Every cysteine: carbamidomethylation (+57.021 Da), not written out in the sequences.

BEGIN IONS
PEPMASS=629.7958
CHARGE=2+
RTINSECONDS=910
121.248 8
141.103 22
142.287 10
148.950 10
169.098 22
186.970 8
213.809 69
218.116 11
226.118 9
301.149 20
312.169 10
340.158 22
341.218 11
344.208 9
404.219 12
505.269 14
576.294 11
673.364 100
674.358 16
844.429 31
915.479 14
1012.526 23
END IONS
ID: MDPAGNPATGTAR [near certain]
PTMs: none
Precursor mass error: -0.1 ppm
Matched intensity: 53%
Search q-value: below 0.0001
Taxon: Mycobacterium tuberculosis
Order not shown by the fragments: M1-D2, G5-N6, P7-A8, G10-R13
Labelled peaks:
141.103  PA-CO internal
169.098  PA internal
226.118  PAG internal
404.219  y4
505.269  y5
673.364  y7
844.429  y9
915.479  y10
1012.526  y11

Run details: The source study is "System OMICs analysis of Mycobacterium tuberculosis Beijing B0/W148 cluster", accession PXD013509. This one is from Mycobacterium tuberculosis. Conditions of this sample: material: cells; medium: Middlebrook 7H9 with OADC; extract: whole-cell lysate, in-gel trypsin digest. Protein digestion was performed with trypsin. Spectra were acquired on Q Exactive.